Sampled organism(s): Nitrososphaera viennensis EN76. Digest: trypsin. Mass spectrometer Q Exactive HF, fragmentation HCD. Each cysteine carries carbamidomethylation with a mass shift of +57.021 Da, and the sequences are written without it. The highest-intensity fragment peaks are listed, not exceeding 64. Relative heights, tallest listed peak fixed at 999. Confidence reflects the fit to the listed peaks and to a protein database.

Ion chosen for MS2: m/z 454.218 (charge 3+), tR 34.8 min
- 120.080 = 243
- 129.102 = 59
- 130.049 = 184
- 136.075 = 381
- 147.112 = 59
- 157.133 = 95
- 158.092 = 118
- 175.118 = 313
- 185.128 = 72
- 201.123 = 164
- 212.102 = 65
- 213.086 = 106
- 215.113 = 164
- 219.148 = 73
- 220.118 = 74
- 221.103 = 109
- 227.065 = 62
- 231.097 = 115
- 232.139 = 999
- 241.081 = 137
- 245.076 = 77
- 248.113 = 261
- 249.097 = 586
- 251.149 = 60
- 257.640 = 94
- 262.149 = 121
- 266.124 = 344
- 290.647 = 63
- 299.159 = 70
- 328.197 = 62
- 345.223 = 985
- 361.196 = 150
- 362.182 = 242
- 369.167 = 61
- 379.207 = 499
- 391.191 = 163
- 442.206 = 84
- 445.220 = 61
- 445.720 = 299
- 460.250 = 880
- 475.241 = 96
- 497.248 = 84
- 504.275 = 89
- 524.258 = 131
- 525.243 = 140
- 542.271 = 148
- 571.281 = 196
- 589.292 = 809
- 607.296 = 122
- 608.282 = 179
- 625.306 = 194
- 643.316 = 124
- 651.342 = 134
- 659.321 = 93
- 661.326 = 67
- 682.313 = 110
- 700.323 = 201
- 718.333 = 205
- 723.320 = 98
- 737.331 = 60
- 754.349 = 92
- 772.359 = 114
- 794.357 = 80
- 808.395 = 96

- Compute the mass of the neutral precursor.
  First m/z − 1.00728, then × 3: 1359.632 Da.

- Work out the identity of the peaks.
  136.075: Y immonium
158.092: y_1-NH3
175.118: y_1
213.086: int TE-H2O
215.113: y_2-NH3
227.065: int ED-H2O
231.097: int TE
232.139: y_2
245.076: int ED
248.113: b_2-H2O
249.097: b_2-NH3
251.149: int HL
266.124: b_2
328.197: y_3-NH3
345.223: y_3
361.196: b_3-H2O
362.182: b_3-NH3
379.207: b_3
460.250: y_4
524.258: b_4-H2O
525.243: b_4-NH3
542.271: b_4
571.281: y_5-H2O
589.292: y_5
608.282: y_10-NH3(2+)
625.306: b_5-H2O
643.316: b_5
700.323: y_6-H2O
718.333: y_6
754.349: b_6-H2O
772.359: b_6

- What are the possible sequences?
  QHLYTEEDIGR
Probability: 0.99
Runners-up: -